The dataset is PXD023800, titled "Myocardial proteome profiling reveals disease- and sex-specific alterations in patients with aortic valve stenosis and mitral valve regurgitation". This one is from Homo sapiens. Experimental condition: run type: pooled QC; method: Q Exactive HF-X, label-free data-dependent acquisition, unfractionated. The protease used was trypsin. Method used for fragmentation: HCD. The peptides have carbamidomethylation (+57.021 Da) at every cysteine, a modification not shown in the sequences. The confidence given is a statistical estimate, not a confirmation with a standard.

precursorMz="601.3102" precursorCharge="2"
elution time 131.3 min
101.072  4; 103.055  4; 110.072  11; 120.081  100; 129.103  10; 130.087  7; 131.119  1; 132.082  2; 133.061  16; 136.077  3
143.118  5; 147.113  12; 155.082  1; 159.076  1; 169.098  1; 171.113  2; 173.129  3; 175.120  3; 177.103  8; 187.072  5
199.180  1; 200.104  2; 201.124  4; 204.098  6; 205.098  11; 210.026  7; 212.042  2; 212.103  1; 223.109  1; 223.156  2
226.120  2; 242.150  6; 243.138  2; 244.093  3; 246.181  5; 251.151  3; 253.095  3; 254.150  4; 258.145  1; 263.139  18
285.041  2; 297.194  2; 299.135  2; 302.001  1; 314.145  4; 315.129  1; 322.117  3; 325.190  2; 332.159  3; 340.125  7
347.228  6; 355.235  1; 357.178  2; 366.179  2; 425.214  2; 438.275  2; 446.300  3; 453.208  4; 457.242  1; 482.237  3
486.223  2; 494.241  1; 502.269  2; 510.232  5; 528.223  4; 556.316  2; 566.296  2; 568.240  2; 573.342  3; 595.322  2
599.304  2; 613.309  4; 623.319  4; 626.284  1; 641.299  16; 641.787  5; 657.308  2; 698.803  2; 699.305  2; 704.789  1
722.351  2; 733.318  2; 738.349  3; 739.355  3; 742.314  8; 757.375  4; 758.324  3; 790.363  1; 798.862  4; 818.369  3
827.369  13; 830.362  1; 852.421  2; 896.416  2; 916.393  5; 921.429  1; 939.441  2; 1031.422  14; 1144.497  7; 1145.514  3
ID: GTLEDQIIQAN
How sure: 0.70
Lower-ranked matches: anything else (confidence 0.30)
Labelled peaks:
- 133.061: y1
- 204.098: y2
- 332.159: y3
- 159.076: b2
- 757.375: b7
- 187.072: y2-NH3
- 314.145: y3-H2O
- 315.129: y3-NH3
- 254.150: b3-H2O
- 626.284: b6-H2O
- 739.355: b7-H2O
- 101.072: imm Q